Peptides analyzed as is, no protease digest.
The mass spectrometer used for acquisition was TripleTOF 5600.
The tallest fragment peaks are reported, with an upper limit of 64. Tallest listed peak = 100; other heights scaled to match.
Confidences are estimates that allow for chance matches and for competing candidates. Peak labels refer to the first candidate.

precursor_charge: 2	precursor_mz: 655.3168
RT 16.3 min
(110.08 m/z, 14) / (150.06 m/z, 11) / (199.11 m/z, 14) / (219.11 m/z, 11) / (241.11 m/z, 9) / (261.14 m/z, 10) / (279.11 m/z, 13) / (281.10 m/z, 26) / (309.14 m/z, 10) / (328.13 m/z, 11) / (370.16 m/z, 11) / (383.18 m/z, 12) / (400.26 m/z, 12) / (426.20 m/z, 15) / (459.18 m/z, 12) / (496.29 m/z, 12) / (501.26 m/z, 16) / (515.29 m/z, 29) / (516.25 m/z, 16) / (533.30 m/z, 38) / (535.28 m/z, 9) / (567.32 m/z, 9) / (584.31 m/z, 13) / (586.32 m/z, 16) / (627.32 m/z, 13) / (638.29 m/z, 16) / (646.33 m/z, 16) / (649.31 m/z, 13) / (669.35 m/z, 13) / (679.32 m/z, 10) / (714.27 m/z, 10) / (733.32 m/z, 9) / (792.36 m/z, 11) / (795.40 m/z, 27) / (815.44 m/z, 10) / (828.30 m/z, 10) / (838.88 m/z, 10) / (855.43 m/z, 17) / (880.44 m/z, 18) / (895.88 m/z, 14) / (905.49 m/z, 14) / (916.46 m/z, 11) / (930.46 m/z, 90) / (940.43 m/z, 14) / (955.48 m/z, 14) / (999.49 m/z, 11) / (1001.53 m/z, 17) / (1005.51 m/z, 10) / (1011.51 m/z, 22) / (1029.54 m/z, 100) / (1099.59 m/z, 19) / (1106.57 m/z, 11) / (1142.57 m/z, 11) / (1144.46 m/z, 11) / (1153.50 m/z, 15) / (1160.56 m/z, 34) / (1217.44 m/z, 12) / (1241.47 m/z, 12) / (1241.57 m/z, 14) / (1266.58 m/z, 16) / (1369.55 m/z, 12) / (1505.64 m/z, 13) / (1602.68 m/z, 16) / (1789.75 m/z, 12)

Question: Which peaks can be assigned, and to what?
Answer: 150.06: y1 +M, 281.10: y2 +M, 515.29: b5, 586.32: b6 +A, 815.44: b8 +TQ, 930.46: b9 +D, 1029.54: b10 +V, 1160.56: b11 +M, 669.35: b7-H2O, 1011.51: b10-H2O, 1142.57: b11-H2O, 1001.53: a10, 646.33: p-H2O 2+

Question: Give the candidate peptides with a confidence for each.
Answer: KGEISATQDVMM - 0.99

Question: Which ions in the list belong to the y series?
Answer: y1 and y2.

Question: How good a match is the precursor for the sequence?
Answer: Calculation gives m/z 655.3100, hence an error of +10.4 ppm.

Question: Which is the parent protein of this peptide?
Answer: Bleomycin hydrolase (BLMH, Q13867), residues 202 to 213.

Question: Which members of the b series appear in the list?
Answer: b5, b6, b8, b9, b10 and b11.